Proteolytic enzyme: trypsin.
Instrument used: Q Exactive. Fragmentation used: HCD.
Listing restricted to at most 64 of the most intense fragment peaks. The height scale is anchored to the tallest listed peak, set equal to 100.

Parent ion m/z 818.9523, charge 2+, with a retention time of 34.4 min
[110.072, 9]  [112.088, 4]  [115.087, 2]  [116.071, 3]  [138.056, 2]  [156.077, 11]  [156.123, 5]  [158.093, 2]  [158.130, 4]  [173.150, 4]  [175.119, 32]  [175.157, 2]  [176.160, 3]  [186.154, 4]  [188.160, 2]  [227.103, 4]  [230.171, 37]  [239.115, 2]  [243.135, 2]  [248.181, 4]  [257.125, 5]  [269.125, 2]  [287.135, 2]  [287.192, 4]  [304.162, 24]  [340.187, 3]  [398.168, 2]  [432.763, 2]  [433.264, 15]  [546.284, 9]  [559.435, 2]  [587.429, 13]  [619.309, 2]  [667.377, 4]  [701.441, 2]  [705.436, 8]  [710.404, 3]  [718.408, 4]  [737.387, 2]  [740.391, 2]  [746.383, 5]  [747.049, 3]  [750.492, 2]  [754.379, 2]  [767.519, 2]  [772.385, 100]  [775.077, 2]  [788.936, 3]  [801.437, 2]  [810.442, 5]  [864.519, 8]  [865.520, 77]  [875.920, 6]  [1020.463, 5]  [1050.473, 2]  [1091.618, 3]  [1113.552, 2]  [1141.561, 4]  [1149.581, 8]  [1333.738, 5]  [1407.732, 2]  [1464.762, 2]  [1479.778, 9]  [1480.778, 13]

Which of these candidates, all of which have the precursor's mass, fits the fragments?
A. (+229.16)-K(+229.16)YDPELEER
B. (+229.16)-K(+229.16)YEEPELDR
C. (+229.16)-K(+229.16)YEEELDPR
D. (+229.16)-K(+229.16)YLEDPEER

Option A. Looking at matched b and y ions, we get 11 for A, 4 for B, 4 for C and 7 for D.

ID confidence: 0.99
Peak annotations:
* 772.385 = y6
* 865.520 = b3
* 230.171 = intact tag
* 175.119 = y1
* 304.162 = y2
* 587.429 = b1
* 546.284 = y4
* 1333.738 = b7
* 810.442 = p-NH3++
* 667.377 = b7++
* 112.088 = Imm-R-NH3
* 227.103 = int. PE
* 340.187 = int. PEL
* 1091.618 = b5
* 750.492 = b2
* 559.435 = a1
* 754.379 = y6-H2O
* 158.093 = y1-NH3
* 1050.473 = y8
* 287.135 = y2-NH3
* 243.135 = int. EL